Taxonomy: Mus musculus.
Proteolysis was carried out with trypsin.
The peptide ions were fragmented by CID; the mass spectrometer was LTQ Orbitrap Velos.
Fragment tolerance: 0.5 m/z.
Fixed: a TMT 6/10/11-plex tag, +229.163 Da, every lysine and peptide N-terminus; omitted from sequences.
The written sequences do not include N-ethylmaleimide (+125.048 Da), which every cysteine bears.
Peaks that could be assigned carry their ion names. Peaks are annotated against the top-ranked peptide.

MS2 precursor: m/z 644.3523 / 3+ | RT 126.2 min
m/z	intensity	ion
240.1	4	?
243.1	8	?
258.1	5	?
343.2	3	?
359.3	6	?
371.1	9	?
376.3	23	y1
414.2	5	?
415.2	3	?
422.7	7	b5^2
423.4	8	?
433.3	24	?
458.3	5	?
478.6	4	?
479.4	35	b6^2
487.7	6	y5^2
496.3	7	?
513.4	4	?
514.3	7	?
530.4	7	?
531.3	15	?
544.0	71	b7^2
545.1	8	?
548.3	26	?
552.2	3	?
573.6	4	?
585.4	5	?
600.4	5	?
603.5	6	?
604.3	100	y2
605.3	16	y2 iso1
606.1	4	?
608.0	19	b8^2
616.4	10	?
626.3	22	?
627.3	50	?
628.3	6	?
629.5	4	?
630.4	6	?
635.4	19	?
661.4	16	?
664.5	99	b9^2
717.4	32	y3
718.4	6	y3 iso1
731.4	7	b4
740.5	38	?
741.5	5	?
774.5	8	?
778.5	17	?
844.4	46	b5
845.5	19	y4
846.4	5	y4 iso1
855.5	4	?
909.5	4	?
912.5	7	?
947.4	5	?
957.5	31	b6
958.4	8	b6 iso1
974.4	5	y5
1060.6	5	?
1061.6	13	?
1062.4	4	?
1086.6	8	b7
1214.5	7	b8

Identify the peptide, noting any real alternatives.
1. EADWILEQLCK - firm, 99%

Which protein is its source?
Alpha-ketoglutarate-dependent dioxygenase alkB homolog 3 (Alkbh3, Q8K1E6), residues 101 to 111.

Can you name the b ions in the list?
b4, b5, b6, b7, b8 and b9.

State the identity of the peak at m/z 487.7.
The m/z 487.7 peak is y5^2, meaning the last 5 residues (EQLCK), charge 2+.

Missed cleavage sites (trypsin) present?
No.